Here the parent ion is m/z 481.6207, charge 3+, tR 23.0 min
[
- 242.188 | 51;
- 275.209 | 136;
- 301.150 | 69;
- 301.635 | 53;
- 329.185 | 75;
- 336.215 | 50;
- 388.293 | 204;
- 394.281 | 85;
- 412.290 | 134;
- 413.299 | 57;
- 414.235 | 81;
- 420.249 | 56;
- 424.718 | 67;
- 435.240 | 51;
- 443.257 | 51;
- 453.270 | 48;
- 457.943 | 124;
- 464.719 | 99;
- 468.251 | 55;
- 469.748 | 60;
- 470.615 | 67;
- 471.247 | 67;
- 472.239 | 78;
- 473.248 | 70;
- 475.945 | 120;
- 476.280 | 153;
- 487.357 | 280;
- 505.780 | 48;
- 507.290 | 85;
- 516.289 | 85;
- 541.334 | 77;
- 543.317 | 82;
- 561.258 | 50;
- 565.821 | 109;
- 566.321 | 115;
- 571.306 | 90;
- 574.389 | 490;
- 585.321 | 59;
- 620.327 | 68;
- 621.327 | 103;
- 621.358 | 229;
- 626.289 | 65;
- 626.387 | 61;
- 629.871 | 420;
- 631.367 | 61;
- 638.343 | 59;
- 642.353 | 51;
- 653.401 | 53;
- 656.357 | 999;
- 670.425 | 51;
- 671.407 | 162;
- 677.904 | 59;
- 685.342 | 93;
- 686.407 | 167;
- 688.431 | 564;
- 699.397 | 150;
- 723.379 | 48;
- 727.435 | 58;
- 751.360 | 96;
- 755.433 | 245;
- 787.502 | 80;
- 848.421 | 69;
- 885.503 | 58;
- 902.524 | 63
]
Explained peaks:
* 275.209 = y2
* 388.293 = y3
* 487.357 = y4
* 574.389 = y5
* 688.431 = y6
* 787.502 = y7
* 902.524 = y8
* 516.289 = y9++
* 565.821 = y10++
* 629.871 = y11++
* 420.249 = y11+++
* 686.407 = y12++
* 457.943 = y12+++
* 412.290 = b4
* 541.334 = b5
* 656.357 = b6
* 755.433 = b7
* 435.240 = b8++
* 670.425 = y6-H2O
* 671.407 = y6-NH3
* 885.503 = y8-NH3
* 443.257 = y8-NH3++
* 507.290 = y9-H2O++
* 621.358 = y11-NH3++
* 677.904 = y12-NH3++
* 394.281 = b4-H2O
* 638.343 = b6-H2O
* 469.748 = b9-H2O++
* 727.435 = a7
* 475.945 = parent-NH3+++
* 301.150 = internal-VNS
* 414.235 = internal-NSVL
* 472.239 = internal-KVED
* 476.280 = parent-NH3+++ iso1
* 566.321 = y10++ iso1
Interpretation: ALKVEDVNSVLKK (confidence 0.99)
Modifications: none; Elemental formula: C64H115N17O20; Monoisotopic mass: 1441.8504 Da; Precursor mass error: -7.0 ppm; Explained intensity: 74%; Bonds covered: 11 of 12; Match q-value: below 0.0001; Measured neutral mass: 1441.840 Da; Order not fixed by the main ion series: none

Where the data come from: Source organism: Flavobacterium sp. F52. Sample conditions: strain: DSM2064 (UW101); material: whole cells; medium: minimal A medium with xyloglucan. Digestion: trypsin. The measurements were made on Orbitrap Fusion.